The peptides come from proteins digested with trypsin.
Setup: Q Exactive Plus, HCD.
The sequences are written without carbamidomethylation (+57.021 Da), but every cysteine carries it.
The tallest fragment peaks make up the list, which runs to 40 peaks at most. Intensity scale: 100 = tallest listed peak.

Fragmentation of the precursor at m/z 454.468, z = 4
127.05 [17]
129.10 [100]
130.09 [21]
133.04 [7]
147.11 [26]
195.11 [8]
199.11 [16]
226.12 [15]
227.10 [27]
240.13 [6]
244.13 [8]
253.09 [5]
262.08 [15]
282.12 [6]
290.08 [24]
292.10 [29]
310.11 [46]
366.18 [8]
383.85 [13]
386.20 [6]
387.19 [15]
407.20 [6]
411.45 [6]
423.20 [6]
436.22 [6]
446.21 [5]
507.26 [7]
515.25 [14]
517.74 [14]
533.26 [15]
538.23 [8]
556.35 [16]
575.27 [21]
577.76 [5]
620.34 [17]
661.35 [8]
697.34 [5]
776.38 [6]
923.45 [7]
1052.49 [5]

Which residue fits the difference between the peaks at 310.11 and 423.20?
Gap: 113.09 | Match: leucine or isoleucine (L/I) | Residue mass: 113.08

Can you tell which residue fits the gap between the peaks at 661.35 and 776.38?
Peak-to-peak difference 115.03; matches aspartate (D), residue mass 115.03.

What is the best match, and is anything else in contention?
GDHLDKPEFDKEQEK
Estimated confidence: 99%

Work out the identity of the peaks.
  129.10 y(1)-H2O
  130.09 y(1)-NH3
  147.11 y(1)
  199.11 int PE-CO
  227.10 int PE
  244.13 int DK
  253.09 int DH
  282.12 a(3)
  292.10 b(3)-H2O
  310.11 b(3)
  366.18 int DHL
  383.85 y(9)^3
  386.20 y(3)-H2O
  387.19 y(3)-NH3
  411.45 y(13)^4
  423.20 b(4)
  515.25 y(4)-H2O
  517.74 y(8)-H2O^2
  533.26 y(4)
  538.23 b(5)
  575.27 y(9)^2
  577.76 b(10)^2
  661.35 y(5)
  776.38 y(6)
  923.45 y(7)
  1052.49 y(8)